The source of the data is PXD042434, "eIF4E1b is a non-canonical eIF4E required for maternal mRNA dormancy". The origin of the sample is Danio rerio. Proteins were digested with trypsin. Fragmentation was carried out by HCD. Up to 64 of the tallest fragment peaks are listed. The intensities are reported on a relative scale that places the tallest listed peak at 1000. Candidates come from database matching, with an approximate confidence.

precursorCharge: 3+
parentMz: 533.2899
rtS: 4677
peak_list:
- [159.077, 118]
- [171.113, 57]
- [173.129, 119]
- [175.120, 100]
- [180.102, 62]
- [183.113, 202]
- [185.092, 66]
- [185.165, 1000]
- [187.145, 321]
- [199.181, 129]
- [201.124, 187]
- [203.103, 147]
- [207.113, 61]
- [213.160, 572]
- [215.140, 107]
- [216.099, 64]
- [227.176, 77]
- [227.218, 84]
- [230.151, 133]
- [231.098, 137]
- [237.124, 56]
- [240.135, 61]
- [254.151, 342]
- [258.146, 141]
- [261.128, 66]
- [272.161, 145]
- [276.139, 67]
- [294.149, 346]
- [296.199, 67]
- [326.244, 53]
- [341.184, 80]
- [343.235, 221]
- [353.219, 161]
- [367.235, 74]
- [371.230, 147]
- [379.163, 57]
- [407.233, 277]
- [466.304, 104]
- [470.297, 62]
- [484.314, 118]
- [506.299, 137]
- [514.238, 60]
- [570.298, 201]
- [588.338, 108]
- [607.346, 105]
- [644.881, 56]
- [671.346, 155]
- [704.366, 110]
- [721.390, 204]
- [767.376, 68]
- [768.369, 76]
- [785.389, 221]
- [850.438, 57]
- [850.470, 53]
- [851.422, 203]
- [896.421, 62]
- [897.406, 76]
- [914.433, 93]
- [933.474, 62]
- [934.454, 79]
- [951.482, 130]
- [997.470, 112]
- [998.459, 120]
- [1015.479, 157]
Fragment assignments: 294.149 = y2, 407.233 = y3, 570.298 = y4, 671.346 = y5, 785.389 = y6, 914.433 = y7, 1015.479 = y8, 213.160 = b2, 326.244 = b3, 484.314 = b5, 230.151 = y2-CH4SO, 276.139 = y2-H2O, 343.235 = y3-CH4SO, 506.299 = y4-CH4SO, 607.346 = y5-CH4SO, 721.390 = y6-CH4SO, 767.376 = y6-H2O, 768.369 = y6-NH3, 850.438 = y7-CH4SO, 896.421 = y7-H2O, 897.406 = y7-NH3, 951.482 = y8-CH4SO, 997.470 = y8-H2O, 998.459 = y8-NH3, 466.304 = b5-H2O, 185.165 = a2, 159.077 = SA internal, 171.113 = AV internal, 173.129 = LS-CO internal, 183.113 = LS-H2O internal, 199.181 = LL-CO internal, 201.124 = LS internal, 203.103 = TE-CO internal, 216.099 = NT internal, 227.176 = LL internal, 231.098 = TE internal, 240.135 = SAV-H2O internal, 254.151 = LSA-H2O internal, 258.146 = SAV internal, 261.128 = LM[Oxidation] internal, 272.161 = LSA internal, 371.230 = LSAV internal, 379.163 = NTY internal
Sequence: VLLSAVTENTYLM[Oxidation]K (0.99)
Modifications: oxidation on M13; Calculated mass: 1596.8433 Da; Precursor mass error: +2.9 ppm; Share of listed intensity explained: 78%; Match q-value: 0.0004; Protein: Vitellogenin 4 precursor (vtg4, A0A8M1NAN4); Neutral mass: 1596.848 Da; Residues the ladder does not order: V1-L2, S4-A5, M13-K14